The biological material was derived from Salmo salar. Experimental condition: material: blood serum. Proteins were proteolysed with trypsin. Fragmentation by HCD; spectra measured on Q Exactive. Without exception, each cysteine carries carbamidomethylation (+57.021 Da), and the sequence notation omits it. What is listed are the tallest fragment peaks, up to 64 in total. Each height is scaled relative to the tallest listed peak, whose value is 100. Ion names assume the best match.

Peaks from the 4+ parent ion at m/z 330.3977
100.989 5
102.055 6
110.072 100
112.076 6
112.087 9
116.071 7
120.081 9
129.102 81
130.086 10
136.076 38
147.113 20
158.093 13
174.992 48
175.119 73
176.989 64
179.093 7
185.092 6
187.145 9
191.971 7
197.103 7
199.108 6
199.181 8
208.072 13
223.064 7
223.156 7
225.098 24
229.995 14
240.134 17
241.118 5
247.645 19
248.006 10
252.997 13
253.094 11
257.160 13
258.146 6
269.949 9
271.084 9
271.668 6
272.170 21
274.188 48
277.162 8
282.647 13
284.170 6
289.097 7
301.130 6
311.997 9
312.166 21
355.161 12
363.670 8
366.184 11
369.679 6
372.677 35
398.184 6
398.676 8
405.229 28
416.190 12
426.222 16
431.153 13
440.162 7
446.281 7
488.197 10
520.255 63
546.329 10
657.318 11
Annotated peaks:
- 102.06: immonium E
- 110.07: immonium H
- 112.09: immonium R-NH3
- 158.09: y1-NH3
- 175.12: y1
- 197.10: internal SH-CO
- 225.10: internal SH
- 240.13: b2-H2O
- 241.12: b2-NH3
- 253.09: internal HD
- 257.16: y2-NH3
- 258.15: b2
- 274.19: y2
- 355.16: b3-H2O
- 363.67: y6-H2O^2+
- 372.68: y6^2+
- 405.23: y3
- 416.19: y7^2+
- 488.20: b4
- 520.26: y4
- 657.32: y5
Top candidate: KEDDSSHDMVR
Probability correct: 99%
Competing matches: n/a
Mods: none; Elemental formula: C51H83N17O22S; Precursor mass error: -0.2 ppm; Matched intensity: 46%; Bonds covered: 8 of 10; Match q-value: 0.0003; Taxon: Salmo salar; Order not fixed by the main ion series: K1-E2